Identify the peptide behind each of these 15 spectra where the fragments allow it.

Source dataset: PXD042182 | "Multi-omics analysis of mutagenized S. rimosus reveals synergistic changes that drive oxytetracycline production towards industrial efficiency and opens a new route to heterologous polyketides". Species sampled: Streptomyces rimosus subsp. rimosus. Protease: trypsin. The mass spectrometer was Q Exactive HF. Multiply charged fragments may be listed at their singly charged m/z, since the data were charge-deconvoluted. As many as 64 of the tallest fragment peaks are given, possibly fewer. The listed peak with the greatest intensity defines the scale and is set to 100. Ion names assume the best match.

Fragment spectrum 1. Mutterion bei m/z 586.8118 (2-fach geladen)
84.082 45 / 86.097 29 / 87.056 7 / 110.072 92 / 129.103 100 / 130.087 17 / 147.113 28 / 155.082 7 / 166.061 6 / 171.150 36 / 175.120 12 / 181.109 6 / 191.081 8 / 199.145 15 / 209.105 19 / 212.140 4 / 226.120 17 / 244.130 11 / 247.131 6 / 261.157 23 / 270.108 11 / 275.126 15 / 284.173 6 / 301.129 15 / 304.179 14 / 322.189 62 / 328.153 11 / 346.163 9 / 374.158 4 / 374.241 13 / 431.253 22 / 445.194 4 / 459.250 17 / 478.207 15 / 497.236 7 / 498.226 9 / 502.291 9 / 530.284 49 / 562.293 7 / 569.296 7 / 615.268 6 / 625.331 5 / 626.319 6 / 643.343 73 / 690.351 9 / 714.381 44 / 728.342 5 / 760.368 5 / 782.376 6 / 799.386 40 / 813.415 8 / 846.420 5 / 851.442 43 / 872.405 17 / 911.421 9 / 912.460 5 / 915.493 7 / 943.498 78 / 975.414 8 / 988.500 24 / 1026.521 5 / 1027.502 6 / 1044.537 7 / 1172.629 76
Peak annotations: 147.113 y1 +K | 261.157 y2 +N | 374.241 y3 +L | 643.343 y6 +PGD | 714.381 y7 +A | 851.442 y8 +H | 988.500 y9 +H | 322.189 b3 +LAH | 459.250 b4 +H | 530.284 b5 +A | 799.386 b8 +PGD | 1026.521 b10 +LN | 129.103 y1-18 | 130.087 y1-17 | 244.130 y2-17 | 625.331 y6-18 | 626.319 y6-17 | 304.179 b3-18 | 431.253 a4 | 502.291 a5 | 1172.629 prec | 155.082 internal-PG | 181.109 internal-AH-28 | 209.105 internal-AH | 226.120 internal-APG | 247.131 internal-HH-28 | 270.108 internal-PGD | 275.126 internal-HH | 346.163 internal-AHH | 497.236 internal-PGDLN | 84.082 immonium K-17 | 86.097 immonium L/I | 87.056 immonium N | 110.072 immonium H
ID: LAHHAPGDLNK [secure, 99%]
Monoisotopic mass: 1171.6098 Da

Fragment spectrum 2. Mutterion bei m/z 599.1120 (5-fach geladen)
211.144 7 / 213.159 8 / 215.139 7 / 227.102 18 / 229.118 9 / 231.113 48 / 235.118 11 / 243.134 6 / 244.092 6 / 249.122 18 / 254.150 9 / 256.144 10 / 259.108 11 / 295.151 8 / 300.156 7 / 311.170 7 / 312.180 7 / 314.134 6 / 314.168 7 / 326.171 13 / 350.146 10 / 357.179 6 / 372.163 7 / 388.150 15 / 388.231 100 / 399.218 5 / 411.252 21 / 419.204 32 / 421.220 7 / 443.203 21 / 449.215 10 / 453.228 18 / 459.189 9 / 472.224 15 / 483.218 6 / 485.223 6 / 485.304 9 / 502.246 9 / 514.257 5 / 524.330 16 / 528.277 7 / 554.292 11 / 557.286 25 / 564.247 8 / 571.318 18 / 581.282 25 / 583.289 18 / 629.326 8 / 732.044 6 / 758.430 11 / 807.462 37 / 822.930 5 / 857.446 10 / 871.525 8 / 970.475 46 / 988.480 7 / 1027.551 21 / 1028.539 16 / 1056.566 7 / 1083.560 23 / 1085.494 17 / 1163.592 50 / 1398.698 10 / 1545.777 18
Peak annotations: 312.180 y2 +HR | 411.252 y3 +V | 524.330 y4 +L | 807.462 y6 +PW | 1027.551 y8 +GY | 1398.698 y11 +AYH | 1545.777 y12 +F | 822.930 y13(2+) +V | 295.151 y2-17 | 259.108 b2-18 | 388.150 b3-18 | 459.189 b4-18 | 249.122 a2 | 350.146 internal-PHD | 449.215 internal-PHDV
ID: EFEALLPHDVPVVFAYHGYPWLVHR [probable, 90%]
Monoisotopic mass: 2990.5232 Da

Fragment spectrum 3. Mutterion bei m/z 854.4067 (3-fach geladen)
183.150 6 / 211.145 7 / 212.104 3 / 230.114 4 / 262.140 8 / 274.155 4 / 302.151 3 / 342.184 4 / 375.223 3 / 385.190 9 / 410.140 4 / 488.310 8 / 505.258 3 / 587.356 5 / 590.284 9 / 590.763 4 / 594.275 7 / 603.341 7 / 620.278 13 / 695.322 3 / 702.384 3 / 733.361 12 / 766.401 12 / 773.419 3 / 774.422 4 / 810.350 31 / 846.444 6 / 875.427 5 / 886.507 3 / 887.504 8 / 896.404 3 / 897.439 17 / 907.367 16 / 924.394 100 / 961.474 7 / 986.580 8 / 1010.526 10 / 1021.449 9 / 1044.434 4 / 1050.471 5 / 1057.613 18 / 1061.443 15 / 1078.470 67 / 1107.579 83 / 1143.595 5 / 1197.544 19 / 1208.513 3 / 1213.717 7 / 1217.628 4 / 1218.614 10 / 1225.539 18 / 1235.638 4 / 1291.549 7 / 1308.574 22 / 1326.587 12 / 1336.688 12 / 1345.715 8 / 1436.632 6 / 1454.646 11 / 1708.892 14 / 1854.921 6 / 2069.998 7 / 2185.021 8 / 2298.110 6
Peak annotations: 262.140 y2 +DK | 375.223 y3 +I | 488.310 y4 +L | 603.341 y5 +D | 766.401 y6 +Y | 897.439 y7 +M | 1010.526 y8 +L | 1107.579 y9 +P | 1235.638 y10 +Q | 1336.688 y11 +T | 594.275 b5 | 695.322 b6 +T | 810.350 b7 +D | 924.394 b8 +N | 1021.449 b9 +P | 1078.470 b10 +G | 1225.539 b11 +F | 1326.587 b12 +T | 1454.646 b13 +Q | 1217.628 y10-18 | 1218.614 y10-17 | 907.367 b8-17 | 1061.443 b10-17 | 1208.513 b11-17 | 1308.574 b12-18 | 1436.632 b13-18 | 896.404 a8 | 1050.471 a10 | 1197.544 a11 | 183.150 internal-PL-28 | 211.145 internal-PL | 212.104 internal-NP | 230.114 internal-TQ | 302.151 internal-PGF | 342.184 internal-PLM | 410.140 internal-MYD | 620.278 internal-PLMYD | 733.361 internal-PLMYDL
ID: RGHNETDNPGFTQPLMYDLIDK [secure, 99%]
Monoisotopic mass: 2560.2016 Da

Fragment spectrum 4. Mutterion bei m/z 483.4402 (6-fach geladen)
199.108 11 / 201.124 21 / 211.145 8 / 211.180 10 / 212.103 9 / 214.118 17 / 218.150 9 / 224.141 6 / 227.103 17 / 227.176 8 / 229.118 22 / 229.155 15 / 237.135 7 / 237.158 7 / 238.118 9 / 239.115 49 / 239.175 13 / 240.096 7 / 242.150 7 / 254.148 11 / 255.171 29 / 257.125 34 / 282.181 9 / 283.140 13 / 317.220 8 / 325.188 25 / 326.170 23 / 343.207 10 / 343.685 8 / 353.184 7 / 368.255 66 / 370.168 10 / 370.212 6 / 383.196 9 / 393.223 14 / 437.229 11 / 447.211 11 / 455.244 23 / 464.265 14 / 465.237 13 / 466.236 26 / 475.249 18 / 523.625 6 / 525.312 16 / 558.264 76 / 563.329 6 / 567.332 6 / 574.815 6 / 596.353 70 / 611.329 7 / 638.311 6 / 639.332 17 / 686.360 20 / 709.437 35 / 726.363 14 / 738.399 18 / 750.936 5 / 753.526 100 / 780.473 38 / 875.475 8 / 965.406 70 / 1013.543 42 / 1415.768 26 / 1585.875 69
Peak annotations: 558.264 y5 | 686.360 y6 +K | 343.685 y6(2+) | 1013.543 y9 +DLV | 1415.768 b13 | 1585.875 b15 +LG | 283.140 b3-18 | 242.150 internal-GLA | 464.265 internal-HVNL
ID: DGKPTLVKPEHVNLGLAIDLVKPNGDR [uncertain, 60%]

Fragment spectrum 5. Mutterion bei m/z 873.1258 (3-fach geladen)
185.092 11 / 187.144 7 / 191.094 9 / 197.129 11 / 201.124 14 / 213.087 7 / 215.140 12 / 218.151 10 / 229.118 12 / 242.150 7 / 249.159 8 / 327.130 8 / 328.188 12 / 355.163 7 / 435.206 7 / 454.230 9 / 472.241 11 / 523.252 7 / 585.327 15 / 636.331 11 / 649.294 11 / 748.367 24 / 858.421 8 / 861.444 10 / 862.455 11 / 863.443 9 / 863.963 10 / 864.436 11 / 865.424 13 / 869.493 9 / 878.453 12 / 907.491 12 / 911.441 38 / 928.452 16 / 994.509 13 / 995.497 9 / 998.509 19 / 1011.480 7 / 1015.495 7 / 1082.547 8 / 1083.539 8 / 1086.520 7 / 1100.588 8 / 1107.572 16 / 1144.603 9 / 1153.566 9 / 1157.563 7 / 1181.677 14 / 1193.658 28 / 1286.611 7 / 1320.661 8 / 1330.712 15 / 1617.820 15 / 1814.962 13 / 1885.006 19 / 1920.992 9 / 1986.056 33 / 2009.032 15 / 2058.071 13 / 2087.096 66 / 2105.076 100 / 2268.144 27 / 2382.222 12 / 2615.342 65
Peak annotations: 218.151 y2 +AK | 863.963 y17(2+) | 907.491 y18(2+) +S | 1885.006 y19 +A | 1986.056 y20 +T | 2087.096 y21 +T | 1100.588 y22(2+) +L | 201.124 y2-17 | 1181.677 y11-17 | 1286.611 b15-18 | 2382.222 b25-18 | 328.188 internal-LVD
ID: VGSSSLTTASGGLDADRVDALVDVLAK [probable, 90%]
Monoisotopic mass: 2616.3606 Da

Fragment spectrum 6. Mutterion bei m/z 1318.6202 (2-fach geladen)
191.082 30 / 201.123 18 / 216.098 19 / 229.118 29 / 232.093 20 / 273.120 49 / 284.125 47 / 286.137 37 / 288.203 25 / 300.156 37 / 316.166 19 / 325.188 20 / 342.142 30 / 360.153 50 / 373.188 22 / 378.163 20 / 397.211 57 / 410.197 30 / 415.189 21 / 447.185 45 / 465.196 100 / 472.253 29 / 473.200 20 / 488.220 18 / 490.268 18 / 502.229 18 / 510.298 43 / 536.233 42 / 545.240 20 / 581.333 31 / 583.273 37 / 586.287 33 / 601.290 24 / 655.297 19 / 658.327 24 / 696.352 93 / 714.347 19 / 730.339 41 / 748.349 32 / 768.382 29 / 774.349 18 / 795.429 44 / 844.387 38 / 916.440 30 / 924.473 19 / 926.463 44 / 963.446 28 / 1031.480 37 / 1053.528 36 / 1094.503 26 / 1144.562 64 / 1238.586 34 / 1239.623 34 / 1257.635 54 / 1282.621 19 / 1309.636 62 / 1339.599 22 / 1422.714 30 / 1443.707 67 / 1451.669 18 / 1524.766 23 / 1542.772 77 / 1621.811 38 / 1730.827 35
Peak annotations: 378.163 y5 | 465.196 y6 +S | 536.233 y7 +A | 963.446 y12 | 490.268 b5 | 748.349 b7 +EE | 916.440 b9 +PA | 1031.480 b10 +D | 1144.562 b11 +L | 1257.635 b12 +I | 1443.707 b14 +AD | 1542.772 b15 +V | 1730.827 b17 +MG | 232.093 y3-18 | 360.153 y5-18 | 447.185 y6-18 | 316.166 b3-18 | 373.188 b4-18 | 472.253 b5-18 | 601.290 b6-18 | 730.339 b7-18 | 1239.623 b12-18 | 1524.766 b15-18 | 1309.636 prec-18(2+) | 201.123 internal-VE-28 | 216.098 internal-ASG | 229.118 internal-VE | 273.120 internal-SGAG | 284.125 internal-PAD | 300.156 internal-ADL | 397.211 internal-PADL | 581.333 internal-PADLIA
ID: FSVGVEEPADLIADVMGALDAASGAGSS [probable, 90%]
Monoisotopic mass: 2635.2323 Da

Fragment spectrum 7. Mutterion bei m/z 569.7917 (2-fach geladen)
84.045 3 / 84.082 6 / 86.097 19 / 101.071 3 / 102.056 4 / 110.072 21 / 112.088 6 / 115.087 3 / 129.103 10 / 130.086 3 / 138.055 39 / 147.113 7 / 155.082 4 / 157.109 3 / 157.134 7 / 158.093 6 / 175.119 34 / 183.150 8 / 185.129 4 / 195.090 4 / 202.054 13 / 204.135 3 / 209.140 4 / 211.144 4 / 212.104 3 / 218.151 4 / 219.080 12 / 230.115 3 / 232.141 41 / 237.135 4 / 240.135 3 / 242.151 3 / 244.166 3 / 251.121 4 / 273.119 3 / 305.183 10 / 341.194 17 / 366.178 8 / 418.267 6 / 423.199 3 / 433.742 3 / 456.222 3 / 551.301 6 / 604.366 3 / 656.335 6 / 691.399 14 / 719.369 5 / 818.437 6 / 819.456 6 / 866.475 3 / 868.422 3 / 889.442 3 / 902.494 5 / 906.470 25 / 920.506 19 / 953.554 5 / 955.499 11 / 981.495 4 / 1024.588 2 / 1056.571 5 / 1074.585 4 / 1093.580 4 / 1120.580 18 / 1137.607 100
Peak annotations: 147.113 y1 +K | 218.151 y2 +A | 305.183 y3 +S | 418.267 y4 +L | 604.366 y6 +SV | 691.399 y7 +S | 819.456 y8 +Q | 920.506 y9 +T | 219.080 b2 +AM[+15.9949] | 129.103 y1-18 | 130.086 y1-17 | 902.494 y9-18 | 155.082 b2-64 | 84.045 immonium Q-17 | 84.082 immonium K-17 | 86.097 immonium L/I | 101.071 immonium Q
ID: AM[+15.9949]TQSSVLSAK [secure, 99%]
Monoisotopic mass: 1137.5700 Da

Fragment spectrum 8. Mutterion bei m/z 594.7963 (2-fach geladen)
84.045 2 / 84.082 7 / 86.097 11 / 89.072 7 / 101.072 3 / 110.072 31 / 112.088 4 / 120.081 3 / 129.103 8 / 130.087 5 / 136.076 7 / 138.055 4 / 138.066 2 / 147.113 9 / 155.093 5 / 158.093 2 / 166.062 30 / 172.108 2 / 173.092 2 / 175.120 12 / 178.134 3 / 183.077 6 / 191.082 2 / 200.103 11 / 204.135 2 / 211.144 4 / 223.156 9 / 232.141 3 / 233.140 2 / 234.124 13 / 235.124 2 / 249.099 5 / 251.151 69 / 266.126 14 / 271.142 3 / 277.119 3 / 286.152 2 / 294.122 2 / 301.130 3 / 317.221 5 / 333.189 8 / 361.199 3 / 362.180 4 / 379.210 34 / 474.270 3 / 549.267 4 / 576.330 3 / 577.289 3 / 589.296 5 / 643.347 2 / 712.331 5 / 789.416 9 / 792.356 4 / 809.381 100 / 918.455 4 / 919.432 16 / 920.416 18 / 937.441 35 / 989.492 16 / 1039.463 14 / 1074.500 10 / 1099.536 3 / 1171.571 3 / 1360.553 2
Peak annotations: 175.120 y1 +R | 232.141 y2 +G | 474.270 y4 +EL | 589.296 y5 +D | 789.416 y7 +TV | 918.455 y8 +E | 989.492 y9 +A | 200.103 b2 +AQ | 271.142 b3 +A | 158.093 y1-17 | 1099.536 y10-18 | 183.077 b2-17 | 172.108 a2 | 84.045 immonium E-18 | 86.097 immonium L/I | 101.072 immonium Q | 112.088 immonium R-17
ID: AQAETVDELGR [probable, 90%]
Monoisotopic mass: 1187.5782 Da

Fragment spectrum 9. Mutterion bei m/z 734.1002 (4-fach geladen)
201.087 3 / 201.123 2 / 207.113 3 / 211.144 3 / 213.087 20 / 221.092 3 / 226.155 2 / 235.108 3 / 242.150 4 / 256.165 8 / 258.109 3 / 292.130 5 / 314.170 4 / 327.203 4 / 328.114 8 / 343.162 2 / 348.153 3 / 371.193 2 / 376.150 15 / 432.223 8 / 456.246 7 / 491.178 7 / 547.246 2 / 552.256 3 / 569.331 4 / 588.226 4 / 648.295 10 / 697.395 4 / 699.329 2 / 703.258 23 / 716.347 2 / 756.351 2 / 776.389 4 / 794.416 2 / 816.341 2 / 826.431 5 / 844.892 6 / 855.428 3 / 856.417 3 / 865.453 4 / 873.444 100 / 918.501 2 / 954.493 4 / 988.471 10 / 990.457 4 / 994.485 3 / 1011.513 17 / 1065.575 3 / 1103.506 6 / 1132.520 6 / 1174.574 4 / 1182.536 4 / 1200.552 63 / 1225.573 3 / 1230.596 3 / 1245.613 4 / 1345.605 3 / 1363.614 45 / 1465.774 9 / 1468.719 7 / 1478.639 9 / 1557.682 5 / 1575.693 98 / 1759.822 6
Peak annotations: 432.223 y3 +QER | 547.246 y4 +D | 648.295 y5 +T | 776.389 y6 +K | 873.444 y7 +P | 988.471 y8 +D | 1103.506 y9 +D | 552.256 y9(2+) | 1200.552 y10 +P | 1363.614 y11 +Y | 1478.639 y12 +D | 1575.693 y13 +P | 844.892 y14(2+) +L | 1759.822 y15 +A | 990.457 y17(2+) +GY | 716.347 y25(4+) | 256.165 b3 +AAI | 327.203 b4 +A | 456.246 b5 +E | 569.331 b6 +L | 697.395 b7 +Q | 826.431 b8 +E | 954.493 b9 +Q | 1011.513 b10 +G | 1174.574 b11 +Y | 1245.613 b12 +A | 855.428 y7-18 | 856.417 y7-17 | 1182.536 y10-18 | 1345.605 y11-18 | 1557.682 y13-18 | 994.485 b10-17 | 201.087 internal-AE | 207.113 internal-YA-28 | 211.144 internal-LP | 213.087 internal-PD | 221.092 internal-GY | 226.155 internal-PK | 235.108 internal-YA | 242.150 internal-LQ | 258.109 internal-QE | 292.130 internal-GYA | 314.170 internal-IAE | 328.114 internal-PDD | 371.193 internal-ELQ | 376.150 internal-PDY | 491.178 internal-DYPD | 699.329 internal-PKTDQE | 703.258 internal-PDYPDD
ID: AAIAELQEQGYALPDYPDDPKTDQER [secure, 99%]
Monoisotopic mass: 2932.3727 Da

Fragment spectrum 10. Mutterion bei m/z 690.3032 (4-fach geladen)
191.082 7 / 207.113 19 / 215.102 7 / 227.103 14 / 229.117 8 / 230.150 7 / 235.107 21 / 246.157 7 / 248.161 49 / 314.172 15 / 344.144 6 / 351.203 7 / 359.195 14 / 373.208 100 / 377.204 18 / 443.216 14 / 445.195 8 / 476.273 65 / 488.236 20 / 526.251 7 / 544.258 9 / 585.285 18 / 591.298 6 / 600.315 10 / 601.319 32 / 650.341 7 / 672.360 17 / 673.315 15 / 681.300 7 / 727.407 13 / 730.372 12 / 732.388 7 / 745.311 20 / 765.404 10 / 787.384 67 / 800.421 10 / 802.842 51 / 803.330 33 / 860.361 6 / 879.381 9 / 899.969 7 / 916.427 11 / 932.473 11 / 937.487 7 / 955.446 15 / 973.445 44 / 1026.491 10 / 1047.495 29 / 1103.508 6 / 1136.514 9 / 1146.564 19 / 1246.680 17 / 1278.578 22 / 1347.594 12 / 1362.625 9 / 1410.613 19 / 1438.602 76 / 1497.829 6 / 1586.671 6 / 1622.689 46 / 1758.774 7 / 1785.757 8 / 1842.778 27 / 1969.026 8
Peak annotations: 373.208 y3 +PEK | 488.236 y4 +D | 601.319 y5 +L | 730.372 y6 +E | 787.384 y7 +G | 916.427 y8 +E | 973.445 y9 +G | 1136.514 y10 +Y | 229.117 b4(2+) | 585.285 b6 +GA | 745.311 b7 +C[+57.0215] | 955.446 b9 +PI | 1026.491 b10 +A | 1278.578 b12 +HD | 1438.602 b13 +C[+57.0215] | 1622.689 b15 +PS | 1785.757 b16 +Y | 1842.778 b17 +G | 802.842 b15-18(2+) | 803.330 b15-17(2+) | 1410.613 a13 | 227.103 internal-PE
ID: KPAC[+57.0215]GAC[+57.0215]PIAHDC[+57.0215]PSYGEGELDPEK [secure, 99%]
Monoisotopic mass: 2757.1833 Da

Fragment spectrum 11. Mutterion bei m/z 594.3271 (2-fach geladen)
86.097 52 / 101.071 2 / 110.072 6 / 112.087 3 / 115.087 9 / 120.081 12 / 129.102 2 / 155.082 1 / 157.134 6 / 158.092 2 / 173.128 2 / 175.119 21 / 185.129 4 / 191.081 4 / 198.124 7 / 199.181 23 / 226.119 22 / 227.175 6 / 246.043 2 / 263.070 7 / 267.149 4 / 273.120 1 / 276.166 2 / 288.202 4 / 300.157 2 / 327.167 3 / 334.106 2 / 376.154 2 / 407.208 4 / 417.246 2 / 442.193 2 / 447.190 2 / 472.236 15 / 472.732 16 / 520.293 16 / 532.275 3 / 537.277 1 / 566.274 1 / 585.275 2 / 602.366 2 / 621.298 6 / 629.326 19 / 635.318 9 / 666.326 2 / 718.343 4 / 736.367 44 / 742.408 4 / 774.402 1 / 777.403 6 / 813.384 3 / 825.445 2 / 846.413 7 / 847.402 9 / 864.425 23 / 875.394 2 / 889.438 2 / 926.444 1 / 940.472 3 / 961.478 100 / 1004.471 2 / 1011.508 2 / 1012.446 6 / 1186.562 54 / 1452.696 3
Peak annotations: 175.119 y1 +R | 276.166 y2 +T | 407.208 y3 +M | 520.293 y4 +L | 635.318 y5 +D | 736.367 y6 +T | 864.425 y7 +Q | 961.478 y8 +P | 227.175 b2 +LL | 158.092 y1-17 | 846.413 y7-18 | 847.402 y7-17 | 472.236 y8-18(2+) | 472.732 y8-17(2+) | 199.181 a2 | 198.124 internal-PQ-28 | 226.119 internal-PQ | 327.167 internal-PQT | 442.193 internal-PQTD | 86.097 immonium L/I | 101.071 immonium Q | 112.087 immonium R-17
ID: LLPQTDLMTR [secure, 99%]
Monoisotopic mass: 1186.6380 Da

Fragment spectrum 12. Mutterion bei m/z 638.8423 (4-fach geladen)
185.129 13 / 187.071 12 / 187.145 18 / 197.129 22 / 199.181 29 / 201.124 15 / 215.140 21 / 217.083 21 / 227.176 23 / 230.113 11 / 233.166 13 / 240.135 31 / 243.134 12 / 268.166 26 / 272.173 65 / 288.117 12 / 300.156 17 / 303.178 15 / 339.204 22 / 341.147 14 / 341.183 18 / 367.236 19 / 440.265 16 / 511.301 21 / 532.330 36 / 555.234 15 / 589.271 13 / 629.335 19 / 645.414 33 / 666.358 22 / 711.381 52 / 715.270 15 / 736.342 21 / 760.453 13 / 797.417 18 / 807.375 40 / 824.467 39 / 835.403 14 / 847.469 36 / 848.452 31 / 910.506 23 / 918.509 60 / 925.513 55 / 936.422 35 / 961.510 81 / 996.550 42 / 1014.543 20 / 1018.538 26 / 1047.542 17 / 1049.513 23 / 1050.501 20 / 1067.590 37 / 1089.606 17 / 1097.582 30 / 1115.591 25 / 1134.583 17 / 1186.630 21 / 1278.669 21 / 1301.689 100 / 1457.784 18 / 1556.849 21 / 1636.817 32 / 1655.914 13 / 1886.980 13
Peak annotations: 511.301 y5 | 711.381 y7 +AE | 824.467 y8 +L | 925.513 y9 +T | 996.550 y10 +A | 1067.590 y11 +A | 1886.980 y20 | 300.156 b3 +IGE
ID: IGEPVAVHLGPGADTAAATLAEHGAVK [probable, 90%]
Monoisotopic mass: 2551.3395 Da

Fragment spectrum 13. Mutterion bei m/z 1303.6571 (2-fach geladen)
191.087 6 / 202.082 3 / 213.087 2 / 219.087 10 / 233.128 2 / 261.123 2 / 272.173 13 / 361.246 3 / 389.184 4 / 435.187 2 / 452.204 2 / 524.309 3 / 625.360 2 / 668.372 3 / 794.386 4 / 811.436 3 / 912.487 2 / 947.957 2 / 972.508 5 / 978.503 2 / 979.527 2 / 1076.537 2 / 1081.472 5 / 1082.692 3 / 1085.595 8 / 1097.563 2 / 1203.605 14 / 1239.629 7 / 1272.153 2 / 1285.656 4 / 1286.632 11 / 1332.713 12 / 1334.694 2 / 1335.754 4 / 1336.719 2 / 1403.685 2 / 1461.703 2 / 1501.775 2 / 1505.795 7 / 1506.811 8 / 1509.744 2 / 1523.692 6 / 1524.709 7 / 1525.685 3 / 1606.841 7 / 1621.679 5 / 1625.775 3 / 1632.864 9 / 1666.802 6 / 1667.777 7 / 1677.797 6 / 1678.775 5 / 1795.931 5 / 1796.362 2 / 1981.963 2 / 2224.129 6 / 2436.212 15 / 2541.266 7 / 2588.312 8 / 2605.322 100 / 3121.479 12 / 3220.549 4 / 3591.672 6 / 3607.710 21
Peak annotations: 361.246 y3 +TLK | 524.309 y4 +Y | 625.360 y5 +T | 811.436 y6 +W | 1509.744 y13 | 2224.129 y20 | 2436.212 y22 +PD | 1097.563 b11 | 1981.963 b19
ID: AVPDLATDTGRPSENATVWTYTLK [probable, 90%]
Monoisotopic mass: 2605.3024 Da

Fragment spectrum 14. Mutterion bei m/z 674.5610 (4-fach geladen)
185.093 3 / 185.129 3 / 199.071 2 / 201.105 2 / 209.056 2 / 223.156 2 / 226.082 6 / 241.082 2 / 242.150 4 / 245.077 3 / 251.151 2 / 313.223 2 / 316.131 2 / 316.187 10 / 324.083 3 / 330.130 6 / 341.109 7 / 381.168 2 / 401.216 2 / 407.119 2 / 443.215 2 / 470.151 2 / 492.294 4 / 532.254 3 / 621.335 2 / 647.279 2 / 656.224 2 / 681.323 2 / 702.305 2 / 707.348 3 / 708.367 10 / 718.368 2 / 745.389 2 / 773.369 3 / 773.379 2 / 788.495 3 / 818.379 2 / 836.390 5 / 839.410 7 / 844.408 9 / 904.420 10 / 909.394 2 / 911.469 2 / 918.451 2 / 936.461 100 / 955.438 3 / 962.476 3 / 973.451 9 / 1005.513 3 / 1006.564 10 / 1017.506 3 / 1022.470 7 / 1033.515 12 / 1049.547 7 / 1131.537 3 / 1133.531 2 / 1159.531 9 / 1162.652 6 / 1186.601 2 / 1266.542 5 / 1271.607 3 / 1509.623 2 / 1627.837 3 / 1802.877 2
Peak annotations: 492.294 y4 | 621.335 y5 +E | 708.367 y6 +S | 839.410 y7 +M | 936.461 y8 +P | 1049.547 y9 +I | 1186.601 y10 +H | 1627.837 y15 | 911.469 y17(2+) +GH | 1509.623 b14 | 918.451 y8-18 | 226.082 b2-18 | 341.109 b3-18 | 470.151 b4-18 | 656.224 b5-18 | 185.129 internal-AL | 223.156 internal-LH-28 | 242.150 internal-GAL | 245.077 internal-DE | 251.151 internal-LH | 316.131 internal-EW
ID: ENDEWEAGHAEGALHIPMSEFVAR [probable, 90%]
Monoisotopic mass: 2694.2133 Da

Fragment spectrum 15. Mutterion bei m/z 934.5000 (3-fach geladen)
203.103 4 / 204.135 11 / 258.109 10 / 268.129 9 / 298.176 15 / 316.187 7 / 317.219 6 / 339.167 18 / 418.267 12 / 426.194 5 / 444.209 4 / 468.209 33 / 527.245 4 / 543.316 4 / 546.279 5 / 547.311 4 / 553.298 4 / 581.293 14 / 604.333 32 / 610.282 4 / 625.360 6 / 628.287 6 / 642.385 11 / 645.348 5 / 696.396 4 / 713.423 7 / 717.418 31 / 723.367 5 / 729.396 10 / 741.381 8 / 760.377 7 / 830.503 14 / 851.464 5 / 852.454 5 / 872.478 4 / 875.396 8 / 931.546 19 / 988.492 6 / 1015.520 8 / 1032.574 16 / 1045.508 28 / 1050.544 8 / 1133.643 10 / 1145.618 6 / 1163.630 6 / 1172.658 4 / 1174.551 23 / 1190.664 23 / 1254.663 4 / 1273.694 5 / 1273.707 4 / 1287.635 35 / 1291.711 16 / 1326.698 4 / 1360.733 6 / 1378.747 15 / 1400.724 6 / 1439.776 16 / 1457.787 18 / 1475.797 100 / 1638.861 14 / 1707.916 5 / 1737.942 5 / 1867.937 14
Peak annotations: 204.135 y2 +GK | 317.219 y3 +L | 418.267 y4 +T | 547.311 y5 +E | 604.333 y6 +G | 717.418 y7 +L | 830.503 y8 +I | 931.546 y9 +T | 1133.643 y11 +TT | 1190.664 y12 +G | 1291.711 y13 +T | 1378.747 y14 +S | 1475.797 y15 +P | 1638.861 y16 +Y | 203.103 b2 +TT | 316.187 b3 +L | 543.316 b5 +LN | 642.385 b6 +V | 713.423 b7 +A | 1050.544 b10 +SSY | 1163.630 b11 +L | 1326.698 b12 +Y | 1172.658 y12-18 | 1273.694 y13-18 | 1360.733 y14-18 | 1457.787 y15-18 | 729.396 y15-18(2+) | 298.176 b3-18 | 625.360 b6-17 | 696.396 b7-17 | 1145.618 b11-18 | 444.209 internal-PSTGT
ID: TTLLNVASSYLYPSTGTTTILGETLGK [secure, 99%]
Monoisotopic mass: 2800.4746 Da